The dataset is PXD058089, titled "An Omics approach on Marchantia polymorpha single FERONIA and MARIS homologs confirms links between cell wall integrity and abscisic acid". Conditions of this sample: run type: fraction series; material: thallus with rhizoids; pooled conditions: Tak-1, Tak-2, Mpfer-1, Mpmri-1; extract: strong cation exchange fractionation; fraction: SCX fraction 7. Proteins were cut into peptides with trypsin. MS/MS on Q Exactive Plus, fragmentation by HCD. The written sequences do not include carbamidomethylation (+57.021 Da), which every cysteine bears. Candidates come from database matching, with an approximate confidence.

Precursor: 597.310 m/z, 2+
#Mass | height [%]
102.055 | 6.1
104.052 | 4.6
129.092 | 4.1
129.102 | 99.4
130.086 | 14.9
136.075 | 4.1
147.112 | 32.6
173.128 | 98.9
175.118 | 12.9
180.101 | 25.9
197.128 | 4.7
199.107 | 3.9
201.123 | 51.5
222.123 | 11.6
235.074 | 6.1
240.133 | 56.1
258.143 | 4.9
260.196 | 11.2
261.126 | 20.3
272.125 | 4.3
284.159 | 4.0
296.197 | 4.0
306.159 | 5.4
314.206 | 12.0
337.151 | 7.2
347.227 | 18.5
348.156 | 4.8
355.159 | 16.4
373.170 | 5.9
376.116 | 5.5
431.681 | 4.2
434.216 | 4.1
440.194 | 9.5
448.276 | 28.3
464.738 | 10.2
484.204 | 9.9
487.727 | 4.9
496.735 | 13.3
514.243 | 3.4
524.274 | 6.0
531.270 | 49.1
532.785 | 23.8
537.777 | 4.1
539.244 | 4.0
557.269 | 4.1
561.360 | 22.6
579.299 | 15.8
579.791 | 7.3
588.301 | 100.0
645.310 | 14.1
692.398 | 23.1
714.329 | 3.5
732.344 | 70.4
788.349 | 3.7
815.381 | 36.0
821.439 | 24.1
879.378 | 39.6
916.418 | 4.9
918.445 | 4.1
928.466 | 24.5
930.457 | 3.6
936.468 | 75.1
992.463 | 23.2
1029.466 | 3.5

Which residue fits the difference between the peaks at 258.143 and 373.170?
Subtraction gives 115.027, which matches the residue mass of aspartate (D) (115.027).

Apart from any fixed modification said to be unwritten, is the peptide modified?
Negative.

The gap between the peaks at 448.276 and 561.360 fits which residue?
The step is 113.084; leucine or isoleucine (L/I) has residue mass 113.084 and matches it.

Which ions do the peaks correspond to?
102.06 -> a1, 104.05 -> imm M, 129.10 -> y1-H2O, 130.09 -> y1-NH3, 147.11 -> y1, 240.13 -> b2-H2O, 258.14 -> b2, 260.20 -> y2, 347.23 -> y3, 355.16 -> b3-H2O, 373.17 -> b3, 376.12 -> int DEM, 448.28 -> y4, 484.20 -> b4-H2O, 524.27 -> y9-NH3(2+), 532.79 -> y9(2+), 561.36 -> y5, 588.30 -> prec-H2O(2+), 692.40 -> y6, 821.44 -> y7, 936.47 -> y8

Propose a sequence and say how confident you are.
EKDEMLTSLK
Certainty: confident, 99%
Probably mixed in: SIIM[Oxidation]SNPQMR [z=2] - 175.12 -> y1, 201.12 -> b2, 306.16 -> y2, 314.21 -> b3, 434.22 -> y3, 531.27 -> y4, 645.31 -> y5, 732.34 -> y6, 879.38 -> y7, 992.46 -> y8